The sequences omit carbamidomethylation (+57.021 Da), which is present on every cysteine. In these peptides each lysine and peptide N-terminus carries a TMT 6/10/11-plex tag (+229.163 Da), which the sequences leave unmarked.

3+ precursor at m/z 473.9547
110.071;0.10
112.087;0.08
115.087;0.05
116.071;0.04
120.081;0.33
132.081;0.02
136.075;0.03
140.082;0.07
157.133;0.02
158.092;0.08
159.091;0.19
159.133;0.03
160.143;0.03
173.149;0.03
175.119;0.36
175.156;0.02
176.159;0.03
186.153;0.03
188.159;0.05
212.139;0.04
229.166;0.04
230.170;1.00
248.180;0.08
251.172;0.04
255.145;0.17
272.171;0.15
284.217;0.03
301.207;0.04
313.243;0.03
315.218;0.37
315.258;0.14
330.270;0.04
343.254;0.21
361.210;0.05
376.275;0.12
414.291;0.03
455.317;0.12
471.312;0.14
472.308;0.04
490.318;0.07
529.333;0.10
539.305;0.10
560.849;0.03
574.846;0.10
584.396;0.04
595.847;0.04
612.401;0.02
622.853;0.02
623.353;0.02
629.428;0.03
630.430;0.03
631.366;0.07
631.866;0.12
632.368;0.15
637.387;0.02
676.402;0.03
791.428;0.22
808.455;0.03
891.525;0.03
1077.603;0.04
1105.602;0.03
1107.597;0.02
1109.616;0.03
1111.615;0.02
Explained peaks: 112.087 imm(R-NH3), 120.081 imm(F), 158.092 y1-NH3, 159.091 imm(W), 175.119 y1, 230.170 cleaved tag, 255.145 y2-NH3, 272.171 y2, 315.218 y3^2, 315.258 a1, 343.254 b1, 455.317 int(KP), 529.333 b2, 539.305 y6^2, 574.846 b5^2, 612.401 y3-NH3, 629.428 y3, 676.402 b3, 791.428 b4, 891.525 y5, 1077.603 y6
Candidate: IWFDKPR
Estimated confidence: firm, 99%
Elemental formula: C63[13C]8H108N14[15N]2O14
Theoretical neutral mass: 1418.8440 Da
Precursor error: -1.2 ppm
Matched intensity: 66%
Cleavages seen: 6 of 6
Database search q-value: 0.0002
From protein: Eukaryotic translation elongation factor 1 delta b (guanine nucleotide exchange protein) (EEF1D, I3JY91)
Position in protein: 436-442

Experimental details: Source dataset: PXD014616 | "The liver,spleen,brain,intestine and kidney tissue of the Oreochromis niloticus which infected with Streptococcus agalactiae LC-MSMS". Source species: Oreochromis niloticus niloticus. Experimental condition: fraction: 10. enzyme=trypsin. The measurements used Q Exactive as the mass spectrometer and HCD for fragmentation.